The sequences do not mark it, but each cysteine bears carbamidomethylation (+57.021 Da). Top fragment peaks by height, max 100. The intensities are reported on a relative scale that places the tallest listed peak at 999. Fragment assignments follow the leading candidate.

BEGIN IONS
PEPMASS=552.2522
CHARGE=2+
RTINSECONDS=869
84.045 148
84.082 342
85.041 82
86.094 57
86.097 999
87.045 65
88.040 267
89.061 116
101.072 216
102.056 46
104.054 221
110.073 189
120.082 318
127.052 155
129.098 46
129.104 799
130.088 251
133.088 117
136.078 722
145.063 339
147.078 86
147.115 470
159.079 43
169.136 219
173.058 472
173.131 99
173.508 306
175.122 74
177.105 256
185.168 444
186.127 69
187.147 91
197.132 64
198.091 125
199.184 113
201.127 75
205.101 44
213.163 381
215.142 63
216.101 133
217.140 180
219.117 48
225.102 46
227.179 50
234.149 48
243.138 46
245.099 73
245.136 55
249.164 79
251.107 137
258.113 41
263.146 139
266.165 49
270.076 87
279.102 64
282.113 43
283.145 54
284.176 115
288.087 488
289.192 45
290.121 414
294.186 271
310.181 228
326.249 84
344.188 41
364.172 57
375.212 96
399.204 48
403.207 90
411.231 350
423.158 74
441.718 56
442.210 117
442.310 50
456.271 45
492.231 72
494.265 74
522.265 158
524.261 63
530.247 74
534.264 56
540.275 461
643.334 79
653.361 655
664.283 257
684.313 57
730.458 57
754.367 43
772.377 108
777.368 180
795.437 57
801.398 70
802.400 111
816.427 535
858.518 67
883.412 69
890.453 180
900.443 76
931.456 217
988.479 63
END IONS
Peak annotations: 147.115 (y1), 310.181 (y2), 411.231 (y3), 540.275 (y4), 653.361 (y5), 816.427 (y6), 931.456 (y7), 988.479 (y8), 173.058 (b2), 288.087 (b3), 129.104 (y1-H2O), 130.088 (y1-NH3), 522.265 (y4-H2O), 270.076 (b3-H2O), 88.040 (a1), 145.063 (a2), 215.142 (internal-LE-CO), 243.138 (internal-LE), 251.107 (internal-DY-CO), 279.102 (internal-DY), 344.188 (internal-LET), 84.045 (imm(E-H2O)), 84.082 (imm(K-NH3)), 86.097 (imm(L/I)), 102.056 (imm(E)), 136.078 (imm(Y))
Best hit: DGDYLETYK
Estimated confidence: 99%
PTMs: none; Monoisotopic mass: 1102.4819 Da; Matched intensity: 50%; Bonds covered: 8 of 8; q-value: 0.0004; Organism: Saccharomyces cerevisiae; Precursor neutral mass: 1102.490 Da; Order not shown by the fragments: none

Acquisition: The sample is from Saccharomyces cerevisiae. Proteins were proteolysed with trypsin. The experiment used HCD for fragmentation.